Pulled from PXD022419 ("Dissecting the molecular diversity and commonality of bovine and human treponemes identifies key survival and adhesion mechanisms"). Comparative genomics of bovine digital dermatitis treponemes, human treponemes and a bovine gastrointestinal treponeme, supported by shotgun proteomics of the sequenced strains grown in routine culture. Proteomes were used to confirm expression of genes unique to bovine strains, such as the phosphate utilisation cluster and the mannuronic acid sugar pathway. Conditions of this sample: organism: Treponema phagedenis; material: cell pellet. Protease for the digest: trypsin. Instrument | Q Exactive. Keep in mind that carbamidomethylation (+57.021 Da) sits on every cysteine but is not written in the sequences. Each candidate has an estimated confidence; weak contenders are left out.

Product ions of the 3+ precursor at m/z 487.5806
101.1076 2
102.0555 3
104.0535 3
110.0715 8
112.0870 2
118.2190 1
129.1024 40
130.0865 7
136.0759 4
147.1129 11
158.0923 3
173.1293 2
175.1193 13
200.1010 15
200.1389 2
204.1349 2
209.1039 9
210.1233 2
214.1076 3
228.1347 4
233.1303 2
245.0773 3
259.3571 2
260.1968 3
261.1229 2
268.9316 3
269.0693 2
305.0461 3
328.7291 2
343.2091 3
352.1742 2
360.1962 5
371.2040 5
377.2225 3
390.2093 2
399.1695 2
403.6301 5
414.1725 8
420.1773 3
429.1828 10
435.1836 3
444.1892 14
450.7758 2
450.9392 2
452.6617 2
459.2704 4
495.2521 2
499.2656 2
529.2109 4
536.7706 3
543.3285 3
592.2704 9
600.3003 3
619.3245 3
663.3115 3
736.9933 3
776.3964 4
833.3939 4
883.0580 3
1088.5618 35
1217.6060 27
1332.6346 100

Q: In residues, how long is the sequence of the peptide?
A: Peptide length = 12 residues.

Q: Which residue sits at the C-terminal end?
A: That is arginine (R).

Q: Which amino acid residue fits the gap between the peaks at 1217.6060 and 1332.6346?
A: Taking the difference yields 115.0286, in agreement with aspartate (D), residue mass 115.0269.

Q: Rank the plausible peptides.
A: KDEVRDQMVANR (near certain, 99%)

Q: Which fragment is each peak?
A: 1332.6346 is y11; 1088.5618 is y9; 1217.6060 is y10; 175.1193 is y1; 371.2040 is VRD internal; 360.1962 is y3; 459.2704 is y4; 833.3939 is y7; 600.3003 is y10-18^2; 104.0535 is imm(M); 245.0773 is DE internal; 158.0923 is y1-17; 102.0555 is imm(E); 495.2521 is y8^2; 499.2656 is VRDQ internal; 101.1076 is a1; 112.0870 is imm(R-17)